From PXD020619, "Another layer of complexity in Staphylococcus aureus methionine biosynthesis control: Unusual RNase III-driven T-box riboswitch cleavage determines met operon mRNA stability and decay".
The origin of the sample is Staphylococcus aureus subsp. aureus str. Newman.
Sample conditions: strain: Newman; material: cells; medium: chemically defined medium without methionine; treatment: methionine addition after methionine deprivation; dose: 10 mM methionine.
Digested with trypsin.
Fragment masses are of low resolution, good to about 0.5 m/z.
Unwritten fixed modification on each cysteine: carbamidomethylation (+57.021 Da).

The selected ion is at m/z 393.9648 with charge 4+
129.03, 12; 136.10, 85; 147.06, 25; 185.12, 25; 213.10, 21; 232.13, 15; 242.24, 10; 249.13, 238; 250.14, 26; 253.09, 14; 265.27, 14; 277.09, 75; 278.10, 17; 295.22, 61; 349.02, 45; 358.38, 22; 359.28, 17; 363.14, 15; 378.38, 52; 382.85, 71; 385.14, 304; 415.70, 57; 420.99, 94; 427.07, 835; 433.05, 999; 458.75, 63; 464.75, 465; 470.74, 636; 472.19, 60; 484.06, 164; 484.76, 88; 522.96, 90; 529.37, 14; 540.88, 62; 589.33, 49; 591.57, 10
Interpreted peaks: immonium Y (136.10), a2 (249.13), b2 (277.09), y5++ (295.22), y7++ (415.70), y11+++ (433.05), y12+++ (470.74), y8++ (472.19), b8-H2O++ (484.06), y9++ (522.96), y5 (589.33)
Leading candidate: YIDHTLLKPESTR
ID confidence: very high, 99%
Molecular formula: C70H113N19O22
Calculated monoisotopic mass: 1571.8308 Da
Precursor mass error: -0.4 ppm
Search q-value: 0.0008
From protein: Deoxyribose-phosphate aldolase 1 (deoC1, P61108)
Residues: 6-18
Protein's organism: Staphylococcus aureus
Neutral mass: 1571.830 Da
Order not shown by the fragments: D3-H4, L7-K8, P9-R13